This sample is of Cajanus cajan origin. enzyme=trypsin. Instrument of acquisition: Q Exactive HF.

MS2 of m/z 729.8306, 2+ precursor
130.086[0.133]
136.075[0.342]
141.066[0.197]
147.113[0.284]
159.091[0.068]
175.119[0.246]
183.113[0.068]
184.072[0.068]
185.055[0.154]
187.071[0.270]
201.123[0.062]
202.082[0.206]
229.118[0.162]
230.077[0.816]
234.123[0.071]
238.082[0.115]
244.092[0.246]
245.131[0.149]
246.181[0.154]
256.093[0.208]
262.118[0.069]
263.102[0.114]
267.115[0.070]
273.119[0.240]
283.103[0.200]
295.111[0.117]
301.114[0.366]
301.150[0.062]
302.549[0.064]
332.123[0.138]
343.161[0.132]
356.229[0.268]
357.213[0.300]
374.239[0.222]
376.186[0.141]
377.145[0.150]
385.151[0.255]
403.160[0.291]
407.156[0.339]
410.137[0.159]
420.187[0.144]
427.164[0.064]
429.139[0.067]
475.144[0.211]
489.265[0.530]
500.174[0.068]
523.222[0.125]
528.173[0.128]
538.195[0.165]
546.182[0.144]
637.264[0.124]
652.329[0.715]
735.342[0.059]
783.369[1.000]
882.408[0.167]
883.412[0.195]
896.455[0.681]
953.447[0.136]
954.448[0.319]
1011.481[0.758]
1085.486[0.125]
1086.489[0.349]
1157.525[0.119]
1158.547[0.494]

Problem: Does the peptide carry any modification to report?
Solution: No modification to report.

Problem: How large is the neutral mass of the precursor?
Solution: M = (m/z − 1.00728) × 2 = 1457.647 Da.

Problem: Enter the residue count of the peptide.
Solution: Length: 12 residues.

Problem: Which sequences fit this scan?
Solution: ANDFDLMYDQVK - near certain

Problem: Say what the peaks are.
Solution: 130.086 is y1-NH3+, 136.075 is imm. Y, 147.113 is y1+, 201.123 is int. DL-CO, 202.082 is int. ND-CO, 229.118 is int. DL, 230.077 is int. ND, 244.092 is int. DQ, 245.131 is int. LM, 246.181 is y2+, 263.102 is int. DF, 267.115 is int. MY-CO, 273.119 is a3+, 283.103 is b3-H2O+, 295.111 is int. MY, 301.114 is b3+, 343.161 is int. DQV, 356.229 is y3-H2O+, 357.213 is y3-NH3+, 374.239 is y3+, 376.186 is int. FDL, 377.145 is int. NDF, 407.156 is int. YDQ, 410.137 is int. MYD, 489.265 is y4+, 523.222 is int. DLMY, 538.195 is int. MYDQ, 546.182 is b5-NH3+, 652.329 is y5+, 783.369 is y6+, 896.455 is y7+, 1011.481 is y8+, 1158.547 is y9+
Likely interfering peptide: VSNAMAFSTAWDR [z=2] - 175.119 is y1+, 301.150 is b3+, 735.342 is y6+, 882.408 is y7+, 953.447 is y8+